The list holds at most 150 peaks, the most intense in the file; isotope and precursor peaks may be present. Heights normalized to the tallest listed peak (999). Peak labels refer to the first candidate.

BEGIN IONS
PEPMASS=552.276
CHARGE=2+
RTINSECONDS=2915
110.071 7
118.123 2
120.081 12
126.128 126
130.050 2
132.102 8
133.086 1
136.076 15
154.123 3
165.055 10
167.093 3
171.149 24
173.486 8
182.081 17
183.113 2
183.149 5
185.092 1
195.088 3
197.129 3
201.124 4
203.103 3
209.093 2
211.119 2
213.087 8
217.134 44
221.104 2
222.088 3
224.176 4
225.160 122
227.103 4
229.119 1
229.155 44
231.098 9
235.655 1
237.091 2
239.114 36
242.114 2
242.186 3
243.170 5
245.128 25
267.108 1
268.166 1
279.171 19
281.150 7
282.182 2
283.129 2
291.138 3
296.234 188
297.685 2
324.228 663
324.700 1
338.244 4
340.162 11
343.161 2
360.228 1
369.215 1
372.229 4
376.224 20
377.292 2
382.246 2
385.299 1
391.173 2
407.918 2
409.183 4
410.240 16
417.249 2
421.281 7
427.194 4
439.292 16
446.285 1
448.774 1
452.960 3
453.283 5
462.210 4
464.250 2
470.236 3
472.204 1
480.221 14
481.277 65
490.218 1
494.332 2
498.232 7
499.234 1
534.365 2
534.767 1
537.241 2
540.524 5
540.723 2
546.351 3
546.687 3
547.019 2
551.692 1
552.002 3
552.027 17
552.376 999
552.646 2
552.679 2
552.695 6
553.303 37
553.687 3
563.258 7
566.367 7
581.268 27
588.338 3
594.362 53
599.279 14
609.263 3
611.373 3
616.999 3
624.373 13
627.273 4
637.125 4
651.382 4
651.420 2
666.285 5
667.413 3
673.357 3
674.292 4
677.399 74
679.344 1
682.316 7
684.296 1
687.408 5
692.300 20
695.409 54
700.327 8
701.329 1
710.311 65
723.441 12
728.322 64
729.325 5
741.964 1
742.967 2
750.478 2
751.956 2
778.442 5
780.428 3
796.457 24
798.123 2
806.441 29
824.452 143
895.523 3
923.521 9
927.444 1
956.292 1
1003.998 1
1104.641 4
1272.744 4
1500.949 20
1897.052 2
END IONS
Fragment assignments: [(132.102, "y1"), (279.171, "y2"), (376.224, "y3"), (239.114, "b2"), (340.162, "b3"), (427.194, "b4"), (498.232, "b5"), (599.279, "b6"), (728.322, "b7"), (221.104, "b2-H2O"), (409.183, "b4-H2O"), (480.221, "b5-H2O"), (581.268, "b6-H2O"), (291.138, "b6-H2O++"), (710.311, "b7-H2O"), (211.119, "a2"), (470.236, "a5"), (700.327, "a7"), (110.071, "Imm-H"), (120.081, "Imm-F"), (499.234, "b5 isotope"), (701.329, "a7 isotope"), (729.325, "b7 isotope")]
Best match: THTSATEPFL
How sure: highly likely
Calculated mass: 1102.5295 Da | Bonds covered: 8 of 9 | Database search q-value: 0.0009 | Protein's organism: Homo sapiens | Precursor neutral mass: 1102.537 Da | Residues whose order the peaks leave open: T1-H2

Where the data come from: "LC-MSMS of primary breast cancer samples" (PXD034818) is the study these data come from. Biological source: Homo sapiens. The study characterized the MHC class I immunopeptidome of primary breast tumours from two subtypes, hormone-receptor positive and triple negative, to find tumour-specific and tumour-associated antigens for immunotherapy. Peptide identifications were made against personalized proteogenomic databases built from each tumour's RNA-Seq data. This deposit holds a subset of the tumours, several injected twice. Conditions of this sample: material: primary breast tumour tissue; clinical group: breast cancer; treatment: none (no chemotherapy before resection); extract: MHC class I-associated peptides. Keep in mind that nobody digested this sample with a protease before measuring it. The data come from Orbitrap Fusion.